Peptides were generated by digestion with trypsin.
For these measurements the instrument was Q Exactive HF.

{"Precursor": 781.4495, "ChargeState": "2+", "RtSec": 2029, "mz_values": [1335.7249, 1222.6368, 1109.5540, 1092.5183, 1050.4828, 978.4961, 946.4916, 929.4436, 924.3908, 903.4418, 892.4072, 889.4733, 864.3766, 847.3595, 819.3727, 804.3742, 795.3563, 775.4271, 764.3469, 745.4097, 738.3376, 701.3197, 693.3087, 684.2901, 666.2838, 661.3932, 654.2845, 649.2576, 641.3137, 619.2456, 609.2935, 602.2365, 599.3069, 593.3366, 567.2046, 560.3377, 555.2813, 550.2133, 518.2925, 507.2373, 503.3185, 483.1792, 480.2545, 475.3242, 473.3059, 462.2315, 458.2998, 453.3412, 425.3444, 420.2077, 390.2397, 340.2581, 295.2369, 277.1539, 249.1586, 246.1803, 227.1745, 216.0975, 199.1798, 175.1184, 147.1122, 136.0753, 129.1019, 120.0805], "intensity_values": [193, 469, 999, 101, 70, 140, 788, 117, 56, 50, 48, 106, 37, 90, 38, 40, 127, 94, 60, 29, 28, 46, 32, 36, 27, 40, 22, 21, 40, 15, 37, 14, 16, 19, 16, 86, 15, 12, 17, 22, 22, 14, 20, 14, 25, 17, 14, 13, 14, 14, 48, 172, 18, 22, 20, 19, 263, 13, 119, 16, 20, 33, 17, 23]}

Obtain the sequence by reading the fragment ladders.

The precursor at m/z 781.4495 with charge 2+ has a neutral mass of 1560.884 Da.

Here is the y series, read from the C-terminus and starting from water plus a proton (19.018):
y1 147.1122: +128.0944 = K
y2 246.1803: +99.0681 = V
y4 473.3059: +227.1256 = a gap that fits A + R, or L/I + N, or Q + V (order open)
y5 560.3377: +87.0318 = S
y7 775.4271: +215.0894 = a gap that fits N + T, or Q + S (order open)
y8 889.4733: +114.0462 = N
y9 946.4916: +57.0183 = G
y10 1109.5540: +163.0624 = Y
y11 1222.6368: +113.0828 = L/I
y12 1335.7249: +113.0881 = L/I
Remainder from the last y ion to MH+: 226.17 = a gap consistent with L/I + L/I

The b series goes from the N-terminus, and its starting value is a proton (1.007):
b2 227.1745: +226.1672 = a gap consistent with L/I + L/I
b3 340.2581: +113.0836 = L/I
b4 453.3412: +113.0831 = L/I

Sequence with mass gaps: [226.1672 Da]LLYGN[215.0894 Da]S[227.1256 Da]VK. Each L may be isoleucine.

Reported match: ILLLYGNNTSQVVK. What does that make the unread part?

226.1672: IL, 226.168 by calculation
215.0894: NT, 215.091 by calculation
227.1256: QV, 227.127 by calculation
Peptide mass: 1560.888 Da (calculated).

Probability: 0.99
Peaks accounted for:
129.1019 → y1-H2O
136.0753 → imm Y
147.1122 → y1
199.1798 → a2
216.0975 → int NT
227.1745 → b2
246.1803 → y2
249.1586 → int LY-CO
277.1539 → int LY
340.2581 → b3
390.2397 → int LLY
425.3444 → a4
453.3412 → b4
473.3059 → y4
503.3185 → int LLLY
555.2813 → y10²⁺
560.3377 → y5
775.4271 → y7
889.4733 → y8
946.4916 → y9
1092.5183 → y10-NH3
1109.5540 → y10
1222.6368 → y11
1335.7249 → y12